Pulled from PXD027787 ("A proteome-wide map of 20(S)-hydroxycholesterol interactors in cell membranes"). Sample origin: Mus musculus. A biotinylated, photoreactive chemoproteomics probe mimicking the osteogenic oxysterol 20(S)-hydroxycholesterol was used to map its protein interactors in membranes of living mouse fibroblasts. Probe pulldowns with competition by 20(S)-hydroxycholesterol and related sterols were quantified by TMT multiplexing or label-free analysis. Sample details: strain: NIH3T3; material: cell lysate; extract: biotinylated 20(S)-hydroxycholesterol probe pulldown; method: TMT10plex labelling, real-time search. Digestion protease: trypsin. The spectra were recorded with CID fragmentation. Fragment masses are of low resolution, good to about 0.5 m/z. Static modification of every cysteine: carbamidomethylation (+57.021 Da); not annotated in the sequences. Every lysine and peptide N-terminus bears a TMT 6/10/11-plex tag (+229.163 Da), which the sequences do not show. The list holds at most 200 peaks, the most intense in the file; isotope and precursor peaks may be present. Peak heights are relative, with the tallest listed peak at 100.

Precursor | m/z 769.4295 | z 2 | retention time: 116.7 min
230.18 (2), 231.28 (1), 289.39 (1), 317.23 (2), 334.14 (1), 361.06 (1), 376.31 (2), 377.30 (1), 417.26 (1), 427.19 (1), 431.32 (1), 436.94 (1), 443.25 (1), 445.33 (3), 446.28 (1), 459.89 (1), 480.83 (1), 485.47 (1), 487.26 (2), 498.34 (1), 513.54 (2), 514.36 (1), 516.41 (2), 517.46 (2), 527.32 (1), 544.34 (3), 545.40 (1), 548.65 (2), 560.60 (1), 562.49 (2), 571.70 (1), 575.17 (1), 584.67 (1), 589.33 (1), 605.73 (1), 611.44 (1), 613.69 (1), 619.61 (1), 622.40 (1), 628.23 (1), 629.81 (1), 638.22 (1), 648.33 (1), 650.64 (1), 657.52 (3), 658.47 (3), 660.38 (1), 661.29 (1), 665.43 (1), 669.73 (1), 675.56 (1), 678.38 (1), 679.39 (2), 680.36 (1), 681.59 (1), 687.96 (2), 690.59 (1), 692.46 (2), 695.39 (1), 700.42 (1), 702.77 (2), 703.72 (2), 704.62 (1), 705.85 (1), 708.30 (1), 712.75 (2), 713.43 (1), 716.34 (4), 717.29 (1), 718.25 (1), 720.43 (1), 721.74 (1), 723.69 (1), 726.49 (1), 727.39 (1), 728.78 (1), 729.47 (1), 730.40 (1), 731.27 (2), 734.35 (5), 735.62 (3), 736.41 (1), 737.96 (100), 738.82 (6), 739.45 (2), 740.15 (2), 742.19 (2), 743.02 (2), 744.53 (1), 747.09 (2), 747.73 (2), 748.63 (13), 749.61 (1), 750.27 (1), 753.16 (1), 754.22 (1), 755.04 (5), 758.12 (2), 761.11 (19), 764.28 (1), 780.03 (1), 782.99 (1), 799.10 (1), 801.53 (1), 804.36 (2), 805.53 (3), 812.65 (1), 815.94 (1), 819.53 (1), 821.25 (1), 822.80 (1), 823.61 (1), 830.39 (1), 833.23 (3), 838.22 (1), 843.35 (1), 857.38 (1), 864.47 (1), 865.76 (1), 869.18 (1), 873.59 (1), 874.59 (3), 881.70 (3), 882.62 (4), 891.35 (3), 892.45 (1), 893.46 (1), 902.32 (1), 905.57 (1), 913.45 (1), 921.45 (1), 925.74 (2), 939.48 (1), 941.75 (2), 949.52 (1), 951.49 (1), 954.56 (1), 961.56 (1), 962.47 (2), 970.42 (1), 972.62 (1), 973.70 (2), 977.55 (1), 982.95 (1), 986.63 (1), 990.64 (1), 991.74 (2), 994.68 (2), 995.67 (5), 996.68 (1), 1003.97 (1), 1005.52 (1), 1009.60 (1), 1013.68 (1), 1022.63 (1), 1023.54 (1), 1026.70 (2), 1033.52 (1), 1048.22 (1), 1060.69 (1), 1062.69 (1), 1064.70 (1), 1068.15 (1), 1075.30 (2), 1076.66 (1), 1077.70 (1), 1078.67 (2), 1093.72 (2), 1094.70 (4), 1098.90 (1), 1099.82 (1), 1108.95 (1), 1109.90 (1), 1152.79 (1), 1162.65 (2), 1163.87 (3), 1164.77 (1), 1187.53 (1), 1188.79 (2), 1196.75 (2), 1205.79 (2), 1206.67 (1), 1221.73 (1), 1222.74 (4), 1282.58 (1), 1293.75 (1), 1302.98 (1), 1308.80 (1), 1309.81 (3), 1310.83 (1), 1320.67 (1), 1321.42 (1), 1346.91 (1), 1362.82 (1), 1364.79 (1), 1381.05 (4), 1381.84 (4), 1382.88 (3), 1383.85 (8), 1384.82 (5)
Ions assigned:
* 734.35 = y7
* 994.68 = y9 +LF
* 317.23 = b1 +S
* 445.33 = b2 +Q
* 544.34 = b3 +V
* 657.52 = b4 +L
* 804.36 = b5 +F
* 891.35 = b6 +S
* 716.34 = y7-H2O
* 874.59 = b6-NH3
* 973.70 = b7-NH3
* 516.41 = a3
* 446.28 = b2 13C
* 545.40 = b3 13C
* 717.29 = y7-H2O 13C
* 892.45 = b6 13C
Candidate sequences: {"SQVLFSVSQSAR": "99%"}
PTMs: only the fixed ones
Molecular formula: C64[13C]4H113N18[15N]O21
Monoisotopic mass: 1536.8463 Da
Explained intensity: 9%
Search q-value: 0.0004
Taxon: Mus musculus
Measured neutral mass: 1536.844 Da